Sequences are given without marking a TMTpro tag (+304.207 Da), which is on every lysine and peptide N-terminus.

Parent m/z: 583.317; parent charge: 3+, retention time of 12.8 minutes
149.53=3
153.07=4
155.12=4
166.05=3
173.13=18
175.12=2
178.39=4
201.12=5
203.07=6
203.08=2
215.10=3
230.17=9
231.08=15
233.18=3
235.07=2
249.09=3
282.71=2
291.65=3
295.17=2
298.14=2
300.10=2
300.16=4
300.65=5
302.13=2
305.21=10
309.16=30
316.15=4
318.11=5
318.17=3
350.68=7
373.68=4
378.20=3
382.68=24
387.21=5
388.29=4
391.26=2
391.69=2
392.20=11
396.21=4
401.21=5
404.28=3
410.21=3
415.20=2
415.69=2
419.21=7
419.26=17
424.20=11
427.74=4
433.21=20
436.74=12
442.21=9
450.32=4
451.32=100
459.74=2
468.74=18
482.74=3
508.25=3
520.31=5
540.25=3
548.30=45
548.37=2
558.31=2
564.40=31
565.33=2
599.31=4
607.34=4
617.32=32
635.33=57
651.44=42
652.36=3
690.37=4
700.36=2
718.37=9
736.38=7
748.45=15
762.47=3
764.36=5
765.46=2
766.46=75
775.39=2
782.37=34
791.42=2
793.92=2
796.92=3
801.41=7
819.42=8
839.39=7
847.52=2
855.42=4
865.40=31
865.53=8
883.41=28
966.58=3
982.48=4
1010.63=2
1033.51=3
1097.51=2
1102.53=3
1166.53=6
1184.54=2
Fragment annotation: 451.32 y1+ +K, 564.40 y2+ +L, 282.71 y2++, 651.44 y3+ +S, 766.46 y4+ +D, 865.53 y5+ +V, 966.58 y6+ +T, 419.26 b1+ +N, 548.30 b2+ +E, 635.33 b3+ +S, 782.37 b4+ +M[Oxidation], 883.41 b5+ +T, 982.48 b6+ +V, 1097.51 b7+ +D, 1184.54 b8+ +S, 748.45 y4-H2O+, 847.52 y5-H2O+, 617.32 b3-H2O+, 718.37 b4-CH4SO+, 764.36 b4-H2O+, 819.42 b5-CH4SO+, 865.40 b5-H2O+, 1033.51 b7-CH4SO+, 1166.53 b8-H2O+, 391.26 a1+, 520.31 a2+, 607.34 a3+, 855.42 a5+, 173.13 internal TV-CO, 201.12 internal TV, 203.07 internal DS, 215.10 internal VD, 231.08 internal M[Oxidation]T-H2O, 235.07 internal SM[Oxidation], 249.09 internal M[Oxidation]T, 298.14 internal TVD-H2O, 302.13 internal VDS, 316.15 internal TVD, 305.21 cleaved tag
Candidates, best first: {"NESM[Oxidation]TVDSLK": "firm"}
Elemental formula: C61[13C]14H128N14[15N]4O26S | Intensity explained: 67% | Organism: Saccharomyces cerevisiae | Observed mass: 1746.929 Da

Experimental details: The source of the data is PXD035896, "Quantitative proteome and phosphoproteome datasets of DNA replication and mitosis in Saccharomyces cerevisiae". Sample organism: Saccharomyces cerevisiae. Cells harvested by centrifugation, rinsed with 20% TCA, digested, TMT-labelled and multiplexed; proteome and phosphopeptide-enriched fractions analysed on Orbitrap Fusion Lumos and Orbitrap Eclipse. Recorded for this sample: strain: W303; material: cells; genotype: wild type; medium: YEPD (yeast extract, peptone, glucose); method: TMT isobaric labelling. Digested with trypsin. Frag. method: HCD.